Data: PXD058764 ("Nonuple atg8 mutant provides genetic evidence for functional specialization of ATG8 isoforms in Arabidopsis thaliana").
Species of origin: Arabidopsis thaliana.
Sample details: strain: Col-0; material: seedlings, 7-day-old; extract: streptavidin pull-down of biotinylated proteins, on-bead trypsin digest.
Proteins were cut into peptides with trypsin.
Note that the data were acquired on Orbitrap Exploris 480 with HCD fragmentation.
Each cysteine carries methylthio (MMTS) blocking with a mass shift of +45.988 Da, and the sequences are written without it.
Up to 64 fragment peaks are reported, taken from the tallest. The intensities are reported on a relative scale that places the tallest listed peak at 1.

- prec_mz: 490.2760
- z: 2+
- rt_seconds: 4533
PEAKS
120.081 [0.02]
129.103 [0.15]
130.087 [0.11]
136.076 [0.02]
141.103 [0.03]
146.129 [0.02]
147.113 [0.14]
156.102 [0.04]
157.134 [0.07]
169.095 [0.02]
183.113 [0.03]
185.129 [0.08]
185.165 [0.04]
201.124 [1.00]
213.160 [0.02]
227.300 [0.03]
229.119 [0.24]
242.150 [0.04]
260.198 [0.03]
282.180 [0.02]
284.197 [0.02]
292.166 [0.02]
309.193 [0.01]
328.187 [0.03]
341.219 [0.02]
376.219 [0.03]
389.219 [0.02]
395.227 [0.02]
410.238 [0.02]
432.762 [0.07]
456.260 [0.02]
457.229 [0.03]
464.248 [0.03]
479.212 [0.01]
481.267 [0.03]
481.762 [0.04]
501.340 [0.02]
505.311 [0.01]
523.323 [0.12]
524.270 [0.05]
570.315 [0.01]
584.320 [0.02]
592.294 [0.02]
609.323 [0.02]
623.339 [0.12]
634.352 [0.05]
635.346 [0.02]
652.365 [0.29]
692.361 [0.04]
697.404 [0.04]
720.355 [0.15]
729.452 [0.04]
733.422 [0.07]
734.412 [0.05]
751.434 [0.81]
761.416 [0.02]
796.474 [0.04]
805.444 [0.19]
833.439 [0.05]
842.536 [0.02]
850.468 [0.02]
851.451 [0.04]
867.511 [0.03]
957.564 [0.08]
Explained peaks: 147.11 = y(1) +K, 260.20 = y(2) +L, 501.34 = y(4) +LQ, 652.37 = y(5) +E(+21.98), 751.43 = y(6) +V, 376.22 = y(6) 2+, 432.76 = y(7) 2+ +I, 229.12 = b(2) +DI, 328.19 = b(3) +V, 479.21 = b(4) +E(+21.98), 592.29 = b(5) +L, 720.36 = b(6) +Q, 833.44 = b(7) +L, 129.10 = y(1)-H2O, 130.09 = y(1)-NH3, 634.35 = y(5)-H2O, 733.42 = y(6)-H2O, 734.41 = y(6)-NH3, 201.12 = a(2), 692.36 = a(6), 805.44 = a(7), 481.27 = precursor-H2O 2+, 481.76 = precursor-NH3 2+, 185.17 = int IV-CO, 213.16 = int IV, 242.15 = int LQ
Proposed peptide: DIVELQLK with a sodium ion in place of a proton (+21.982 Da); the site is not settled
Certainty: fairly high